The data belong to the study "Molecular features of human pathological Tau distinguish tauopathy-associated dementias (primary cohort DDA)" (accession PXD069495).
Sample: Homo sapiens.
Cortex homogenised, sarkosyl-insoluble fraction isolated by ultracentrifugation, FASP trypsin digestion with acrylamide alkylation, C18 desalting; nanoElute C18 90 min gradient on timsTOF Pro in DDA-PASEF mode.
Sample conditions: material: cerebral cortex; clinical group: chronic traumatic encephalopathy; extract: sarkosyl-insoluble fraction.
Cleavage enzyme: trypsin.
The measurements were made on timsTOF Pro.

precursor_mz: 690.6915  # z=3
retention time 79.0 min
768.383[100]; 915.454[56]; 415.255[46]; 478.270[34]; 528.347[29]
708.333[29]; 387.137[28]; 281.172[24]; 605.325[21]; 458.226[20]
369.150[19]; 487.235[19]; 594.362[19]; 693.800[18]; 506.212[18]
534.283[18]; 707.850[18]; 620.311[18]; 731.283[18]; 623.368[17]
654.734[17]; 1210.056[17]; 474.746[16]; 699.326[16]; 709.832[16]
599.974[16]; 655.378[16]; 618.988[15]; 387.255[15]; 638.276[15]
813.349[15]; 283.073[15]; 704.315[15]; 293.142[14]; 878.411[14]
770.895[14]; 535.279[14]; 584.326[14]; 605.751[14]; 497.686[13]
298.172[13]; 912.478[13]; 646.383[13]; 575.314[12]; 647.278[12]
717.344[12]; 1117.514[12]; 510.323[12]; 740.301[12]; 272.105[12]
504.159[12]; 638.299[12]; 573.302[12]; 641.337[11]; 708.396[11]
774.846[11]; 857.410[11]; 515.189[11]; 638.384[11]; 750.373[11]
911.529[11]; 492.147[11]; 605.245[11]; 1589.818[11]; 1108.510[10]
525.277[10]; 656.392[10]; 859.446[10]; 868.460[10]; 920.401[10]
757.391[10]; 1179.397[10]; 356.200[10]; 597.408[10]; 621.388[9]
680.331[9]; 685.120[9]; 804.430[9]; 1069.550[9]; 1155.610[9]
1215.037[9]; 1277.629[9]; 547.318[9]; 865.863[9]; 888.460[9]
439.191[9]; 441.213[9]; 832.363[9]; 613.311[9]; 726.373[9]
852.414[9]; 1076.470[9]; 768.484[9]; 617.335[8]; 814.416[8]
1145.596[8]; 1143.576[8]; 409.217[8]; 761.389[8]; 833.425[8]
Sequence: ITTVLQPC(pam)DLFYQTTQK
ID confidence: 0.90
Also possible: nothing close
Chemical formula: C93H148N22O29S; Mass error: +1.1 ppm; Cleavages seen: 7 of 16; Source protein: Intermembrane lipid transfer protein VPS13A (VPS13A, Q96RL7); Position in protein: 1619-1635; Organism: Homo sapiens; Measured neutral mass: 2069.053 Da; Stretches of unproven order: I1-V4, P7-C8, D9-L10, Q13-K17
Explained peaks: 298.172 [b3-18] | 415.255 [b4] | 458.226 [y7^2+] | 510.323 [b5-18] | 515.189 [internal QPC(pam)D] | 528.347 [b5] | 605.325 [y5] | 638.384 [b6-18] | 656.392 [b6] | 699.326 [y11-17^2+] | 707.850 [y11^2+] | 750.373 [y6-18] | 768.383 [y6] | 915.454 [y7] | 1143.576 [y9] | 1155.610 [b10]